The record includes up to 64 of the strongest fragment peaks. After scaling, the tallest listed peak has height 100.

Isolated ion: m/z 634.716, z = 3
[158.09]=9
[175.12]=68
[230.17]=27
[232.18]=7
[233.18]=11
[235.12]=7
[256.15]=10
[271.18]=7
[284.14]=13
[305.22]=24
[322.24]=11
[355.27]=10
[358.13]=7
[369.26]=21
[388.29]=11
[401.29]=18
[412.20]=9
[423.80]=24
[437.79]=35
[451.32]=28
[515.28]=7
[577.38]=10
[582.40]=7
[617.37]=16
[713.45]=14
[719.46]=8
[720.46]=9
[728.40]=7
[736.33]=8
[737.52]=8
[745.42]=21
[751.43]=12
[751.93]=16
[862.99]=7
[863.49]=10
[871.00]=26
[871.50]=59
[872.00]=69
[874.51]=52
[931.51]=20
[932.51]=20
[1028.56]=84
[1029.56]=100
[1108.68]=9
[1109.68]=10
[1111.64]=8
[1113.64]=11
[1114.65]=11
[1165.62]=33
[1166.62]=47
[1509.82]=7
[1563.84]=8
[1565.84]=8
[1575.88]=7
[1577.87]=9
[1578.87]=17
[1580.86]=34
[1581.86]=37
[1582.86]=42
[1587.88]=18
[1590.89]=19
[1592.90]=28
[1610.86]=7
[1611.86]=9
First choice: [+304.2071]-K[+304.2071]HPWQSELLR
Est. probability: 0.99
Calculated mass: 1901.1132 Da
Bonds covered: 7 of 9
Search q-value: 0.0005
Species: Mus musculus
Neutral mass: 1901.126 Da
Residues whose order the peaks leave open: S6-E7
Marked peaks: 158.09 -> y1-NH3, 175.12 -> y1, 271.18 -> y2-NH3, 305.22 -> intact tag, 369.26 -> b1²⁺, 401.29 -> y3, 412.20 -> int. PWQ, 437.79 -> b2²⁺, 617.37 -> y5, 728.40 -> y6-NH3, 737.52 -> b1, 745.42 -> y6, 751.43 -> b7²⁺, 751.93 -> b7²⁺ isotope, 931.51 -> y7, 932.51 -> y7 isotope, 1028.56 -> y8, 1029.56 -> y8 isotope, 1165.62 -> y9, 1166.62 -> y9 isotope

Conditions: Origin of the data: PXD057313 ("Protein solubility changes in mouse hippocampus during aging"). Taxonomy: Mus musculus. Sample conditions: run type: fraction series; material: hippocampus; fraction: 15. The digesting enzyme was trypsin. Recorded with HCD fragmentation (instrument: Orbitrap Exploris 480).